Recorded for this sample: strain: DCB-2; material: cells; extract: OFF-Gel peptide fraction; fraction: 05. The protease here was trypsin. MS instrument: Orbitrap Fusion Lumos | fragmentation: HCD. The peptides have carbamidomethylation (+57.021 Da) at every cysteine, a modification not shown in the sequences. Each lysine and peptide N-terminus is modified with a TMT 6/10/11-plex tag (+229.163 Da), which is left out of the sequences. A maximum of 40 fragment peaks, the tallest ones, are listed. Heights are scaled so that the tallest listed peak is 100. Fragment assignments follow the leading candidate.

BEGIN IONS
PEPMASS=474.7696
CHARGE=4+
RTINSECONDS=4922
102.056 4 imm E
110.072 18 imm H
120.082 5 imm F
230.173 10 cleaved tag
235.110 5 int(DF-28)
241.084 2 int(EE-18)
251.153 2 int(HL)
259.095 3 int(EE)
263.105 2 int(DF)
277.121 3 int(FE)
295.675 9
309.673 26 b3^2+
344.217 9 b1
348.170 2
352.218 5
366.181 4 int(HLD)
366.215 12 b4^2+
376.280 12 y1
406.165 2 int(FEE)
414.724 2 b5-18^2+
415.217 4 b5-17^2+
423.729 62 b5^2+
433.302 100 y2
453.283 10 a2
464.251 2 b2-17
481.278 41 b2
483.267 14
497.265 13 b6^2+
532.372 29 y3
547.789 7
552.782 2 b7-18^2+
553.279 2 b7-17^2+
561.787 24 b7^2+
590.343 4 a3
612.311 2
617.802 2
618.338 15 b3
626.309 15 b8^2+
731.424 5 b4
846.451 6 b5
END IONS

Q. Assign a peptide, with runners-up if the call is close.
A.
1. NHHLDFEEIVGK [secure]

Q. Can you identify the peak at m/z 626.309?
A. Ion: b8^2+. m/z: 626.309. Corresponds to the first 8 residues (NHHLDFEE), charge 2+.